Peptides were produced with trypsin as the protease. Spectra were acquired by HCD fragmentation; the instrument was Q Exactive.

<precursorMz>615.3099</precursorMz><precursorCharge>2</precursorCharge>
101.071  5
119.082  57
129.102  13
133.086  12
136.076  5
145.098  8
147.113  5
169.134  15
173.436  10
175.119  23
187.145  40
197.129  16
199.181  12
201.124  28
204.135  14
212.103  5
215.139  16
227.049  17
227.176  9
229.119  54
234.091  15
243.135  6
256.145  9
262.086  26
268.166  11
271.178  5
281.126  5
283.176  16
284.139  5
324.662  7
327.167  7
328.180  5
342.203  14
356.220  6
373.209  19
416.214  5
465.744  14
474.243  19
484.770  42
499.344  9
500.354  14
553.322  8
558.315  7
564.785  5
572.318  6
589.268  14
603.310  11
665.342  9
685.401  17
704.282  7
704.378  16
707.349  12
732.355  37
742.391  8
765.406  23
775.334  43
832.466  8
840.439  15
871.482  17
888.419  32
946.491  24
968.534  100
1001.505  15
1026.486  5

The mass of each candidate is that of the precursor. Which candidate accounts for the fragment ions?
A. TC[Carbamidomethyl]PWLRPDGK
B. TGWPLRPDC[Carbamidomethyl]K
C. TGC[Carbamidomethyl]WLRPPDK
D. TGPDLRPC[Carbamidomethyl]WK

TC[Carbamidomethyl]PWLRPDGK, choice A. The b and y ions that match come to 11 for A, 2 for B, 2 for C and 2 for D.

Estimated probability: 99%
Assigned peaks: 147.113 = y1 | 204.135 = y2 | 416.214 = y4 | 572.318 = y5 | 685.401 = y6 | 871.482 = y7 | 968.534 = y8 | 484.770 = y8++ | 564.785 = y9++ | 262.086 = b2 | 1026.486 = b8 | 129.102 = y1-H2O | 234.091 = a2 | 553.322 = internal-PWLR | 765.406 = internal-PWLRPD